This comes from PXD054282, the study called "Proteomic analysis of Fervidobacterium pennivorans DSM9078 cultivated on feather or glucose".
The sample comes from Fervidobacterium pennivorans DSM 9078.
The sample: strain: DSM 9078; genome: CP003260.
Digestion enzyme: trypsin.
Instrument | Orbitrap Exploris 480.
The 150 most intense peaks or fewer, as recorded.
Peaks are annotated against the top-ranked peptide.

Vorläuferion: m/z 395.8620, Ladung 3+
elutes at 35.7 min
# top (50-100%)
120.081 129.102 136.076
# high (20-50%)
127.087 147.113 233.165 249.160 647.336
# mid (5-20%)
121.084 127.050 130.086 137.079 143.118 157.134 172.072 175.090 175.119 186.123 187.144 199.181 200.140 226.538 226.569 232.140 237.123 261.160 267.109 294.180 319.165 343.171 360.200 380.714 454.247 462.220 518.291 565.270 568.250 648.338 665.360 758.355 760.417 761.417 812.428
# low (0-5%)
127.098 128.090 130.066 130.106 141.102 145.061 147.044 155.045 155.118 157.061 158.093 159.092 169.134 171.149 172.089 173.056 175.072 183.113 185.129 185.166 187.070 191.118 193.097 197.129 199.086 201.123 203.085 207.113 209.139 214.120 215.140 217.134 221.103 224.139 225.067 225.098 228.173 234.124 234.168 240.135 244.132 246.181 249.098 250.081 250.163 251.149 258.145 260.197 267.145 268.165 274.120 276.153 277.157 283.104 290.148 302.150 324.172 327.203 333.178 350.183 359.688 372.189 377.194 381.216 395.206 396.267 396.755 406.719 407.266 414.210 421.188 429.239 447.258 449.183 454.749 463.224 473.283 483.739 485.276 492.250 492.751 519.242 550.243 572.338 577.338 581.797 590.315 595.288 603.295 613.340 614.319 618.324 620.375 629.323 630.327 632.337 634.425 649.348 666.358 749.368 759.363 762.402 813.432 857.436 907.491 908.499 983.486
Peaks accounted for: 120.081 [immonium F], 121.084 [immonium F isotope], 129.102 [y1-H2O], 130.086 [y1-NH3], 130.106 [y1-H2O isotope], 147.113 [y1], 175.090 [a2], 203.085 [b2], 244.132 [y2-H2O], 319.165 [y3], 324.172 [y6-H2O++], 333.178 [y6++], 372.189 [int(AKGD)], 406.719 [y7++], 429.239 [y4-H2O], 447.258 [y4], 483.739 [y9-NH3++], 492.250 [y9++], 492.751 [y9++ isotope], 518.291 [y5], 665.360 [y6], 666.358 [y6 isotope], 812.428 [y7], 813.432 [y7 isotope], 983.486 [y9]
Leading candidate: AMGNFFAKGDK (confidence 99%)
PTMs: none | Calculated monoisotopic mass: 1184.5648 Da | Precursor mass error: -0.6 ppm | Bond coverage: 7 of 10 | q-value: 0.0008 | Protein: Probable septum site-determining protein MinC (minC, H9UD30) | Residues the ladder does not order: A1-M2, G3-N4, G9-D10
Probably mixed in: YIFLGKGEEK (3+), giving 276.153 [y2], 462.220 [y4], 590.315 [y5], 647.336 [y6], 760.417 [y7], 907.491 [y8]